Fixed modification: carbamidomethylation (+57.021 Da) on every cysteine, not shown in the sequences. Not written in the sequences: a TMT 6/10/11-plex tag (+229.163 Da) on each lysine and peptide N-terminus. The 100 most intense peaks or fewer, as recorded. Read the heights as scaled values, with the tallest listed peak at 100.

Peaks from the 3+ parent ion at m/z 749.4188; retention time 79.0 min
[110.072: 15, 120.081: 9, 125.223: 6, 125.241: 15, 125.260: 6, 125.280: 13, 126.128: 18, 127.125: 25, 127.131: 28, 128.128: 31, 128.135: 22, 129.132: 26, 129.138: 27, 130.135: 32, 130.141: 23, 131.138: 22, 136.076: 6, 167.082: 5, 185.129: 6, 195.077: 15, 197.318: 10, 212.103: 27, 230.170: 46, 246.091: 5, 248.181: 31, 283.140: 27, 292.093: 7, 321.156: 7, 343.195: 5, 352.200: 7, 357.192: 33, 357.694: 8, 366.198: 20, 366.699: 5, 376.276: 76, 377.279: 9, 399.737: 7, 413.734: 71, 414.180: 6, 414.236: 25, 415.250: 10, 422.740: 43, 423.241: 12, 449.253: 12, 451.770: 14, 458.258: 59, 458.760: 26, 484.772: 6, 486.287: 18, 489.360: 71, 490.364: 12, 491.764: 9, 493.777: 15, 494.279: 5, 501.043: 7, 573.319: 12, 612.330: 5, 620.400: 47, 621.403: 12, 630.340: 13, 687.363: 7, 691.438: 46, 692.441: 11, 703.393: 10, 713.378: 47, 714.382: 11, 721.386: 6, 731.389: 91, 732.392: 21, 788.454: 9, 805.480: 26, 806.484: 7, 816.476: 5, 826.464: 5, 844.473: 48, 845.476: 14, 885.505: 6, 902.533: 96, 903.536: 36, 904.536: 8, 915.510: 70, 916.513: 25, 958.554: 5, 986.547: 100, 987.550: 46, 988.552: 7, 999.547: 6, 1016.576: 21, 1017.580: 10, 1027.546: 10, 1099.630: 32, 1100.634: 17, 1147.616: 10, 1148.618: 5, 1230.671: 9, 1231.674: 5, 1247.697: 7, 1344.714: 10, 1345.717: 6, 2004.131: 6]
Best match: GQASGTLAALMNPNAMLK
Conf.: 99%
Modified residues: only the fixed ones
Molecular formula: C91[13C]8H170N24[15N]2O28S2
Calculated monoisotopic mass: 2245.2328 Da
Mass error: +0.8 ppm
Bonds covered: 16 of 17
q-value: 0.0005
Protein match: IQ motif containing GTPase activating protein 2 (IQGAP2, A0A8C5AXI6)
Location: 239-256
Protein's organism: Gadus morhua
Order taken from the database: G1-Q2
Peak identities: 986.547 is b(9), 902.533 is y(6), 731.389 is b(6), 376.276 is y(1), 489.360 is y(2), 915.510 is b(8), 844.473 is b(7), 620.400 is y(3), 713.378 is b(6)-H2O, 987.550 is b(9) 13C, 230.170 is cleaved tag, 691.438 is y(4), 903.536 is y(6) 13C, 1099.630 is b(10), 130.135 is reporter, 128.128 is reporter, 127.131 is reporter, 212.103 is int NP, 129.138 is reporter, 283.140 is int PNA, 129.132 is reporter, 805.480 is y(5), 916.513 is b(8) 13C, 127.125 is reporter, 130.141 is reporter, 131.138 is reporter, 128.135 is reporter, 1016.576 is y(7), 732.392 is b(6) 13C, 126.128 is reporter, 486.287 is b(3), 1100.634 is b(10) 13C, 845.476 is b(7) 13C, 451.770 is y(6)++, 630.340 is b(5), 573.319 is b(4), 621.403 is y(3) 13C, 490.364 is y(2) 13C, 714.382 is b(6)-H2O 13C, 692.441 is y(4) 13C, 1344.714 is b(12), 1017.580 is y(7) 13C, 1147.616 is y(8), 703.393 is a(6), 415.250 is b(2), 1230.671 is b(11), 788.454 is y(5)-NH3, 377.279 is y(1) 13C, 904.536 is y(6) 13C2, 988.552 is b(9) 13C2, 806.484 is y(5) 13C, 414.180 is int PNAM, 885.505 is y(6)-NH3, 185.129 is int LA, 999.547 is y(7)-NH3, 1345.717 is b(12) 13C, 958.554 is a(9), 816.476 is a(7), 343.195 is int GTLA, 1148.618 is y(8) 13C, 826.464 is b(7)-H2O, 1231.674 is b(11) 13C, 612.330 is b(5)-H2O, 246.091 is int MN

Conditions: The sample was sourced from Gadus morhua. Experimental condition: material: liver. Digest: trypsin. The fragmentation method was HCD, and the measurements were made on Q Exactive.